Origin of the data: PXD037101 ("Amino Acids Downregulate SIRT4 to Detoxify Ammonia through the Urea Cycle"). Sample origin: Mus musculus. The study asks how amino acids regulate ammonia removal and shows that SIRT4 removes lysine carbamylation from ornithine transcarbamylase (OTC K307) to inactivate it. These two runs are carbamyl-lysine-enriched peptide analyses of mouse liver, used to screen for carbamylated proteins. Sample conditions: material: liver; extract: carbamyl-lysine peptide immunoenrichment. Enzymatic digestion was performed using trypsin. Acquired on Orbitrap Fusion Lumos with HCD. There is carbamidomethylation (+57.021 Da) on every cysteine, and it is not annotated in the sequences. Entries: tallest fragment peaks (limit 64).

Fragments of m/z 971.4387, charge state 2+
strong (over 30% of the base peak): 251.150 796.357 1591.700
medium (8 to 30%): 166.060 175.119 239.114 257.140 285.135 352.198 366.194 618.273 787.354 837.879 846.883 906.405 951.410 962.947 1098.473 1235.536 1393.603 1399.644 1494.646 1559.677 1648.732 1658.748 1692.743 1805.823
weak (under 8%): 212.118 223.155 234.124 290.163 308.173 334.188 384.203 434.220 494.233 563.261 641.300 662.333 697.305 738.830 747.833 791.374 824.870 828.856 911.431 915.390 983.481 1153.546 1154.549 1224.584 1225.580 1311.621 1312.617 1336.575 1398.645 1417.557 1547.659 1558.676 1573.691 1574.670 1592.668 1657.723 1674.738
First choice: HFVCSSAGNAGMATAYAAR (high, 90%)
Theoretical neutral mass: 1940.8622 Da; Precursor error: +0.4 ppm; Intensity explained: 17%; Bonds covered: 8 of 18; From protein: L-serine dehydratase/L-threonine deaminase (Sds, Q8VBT2); Neutral mass: 1940.863 Da; Residues the ladder does not order: H1-F2, G8-A10, G11-A18
Assigned peaks: {"b(2)": 285.14, "a(2)": 257.14, "b(3)-18": 366.19, "y(1)": 175.12, "y(16)": 1558.68, "y(17)": 1657.72, "y(14) iso1": 1312.62, "y(12) iso1": 1154.55, "y(12)": 1153.55, "y(13) iso1": 1225.58, "y(15)": 1398.65, "b(3)": 384.20, "y(9)": 911.43, "y(14)": 1311.62, "y(13)": 1224.58}